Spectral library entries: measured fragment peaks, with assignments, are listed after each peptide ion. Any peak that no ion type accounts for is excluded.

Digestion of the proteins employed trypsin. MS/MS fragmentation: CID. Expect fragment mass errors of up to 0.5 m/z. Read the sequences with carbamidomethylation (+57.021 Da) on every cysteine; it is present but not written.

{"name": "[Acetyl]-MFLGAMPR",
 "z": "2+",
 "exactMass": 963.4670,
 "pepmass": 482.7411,
 "masses": [694.3,693.1,644.3,562.1,531.2,491.2,435.0,434.1,406.1,403.1,396.2,321.0,272.1],
 "heights": [72,301,188,254,1000,181,182,660,145,520,408,159,336],
 "ion": ["b_6 13C","b_6","y_6","b_5","y_5","b_4","b_3 13C","b_3","a_3","y_3","y_7^2","b_2","y_2"]}
Assignment confidence: almost certain, 99%

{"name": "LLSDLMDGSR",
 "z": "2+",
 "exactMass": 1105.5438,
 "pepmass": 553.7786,
 "masses": [881.3,880.4,793.4,678.3,660.2,565.2,547.2,544.8,542.2,434.2,319.2,227.1,199.1],
 "heights": [183,510,58,60,88,106,175,1000,115,113,87,104,96],
 "ion": ["y_8 13C","y_8","y_7","y_6","y_6-H2O","y_5","y_5-H2O","p-H2O^2","b_5","y_4","y_3","b_2","a_2"]}
Assignment confidence: almost certain, 99%

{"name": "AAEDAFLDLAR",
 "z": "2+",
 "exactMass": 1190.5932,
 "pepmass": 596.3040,
 "masses": [946.4,734.4,718.3,561.0,474.2,458.2,246.0],
 "heights": [307,1000,388,403,446,377,237],
 "ion": ["b_9","y_6","b_7","y_10^2","y_4","b_5","y_2"]}
Assignment confidence: almost certain, 99%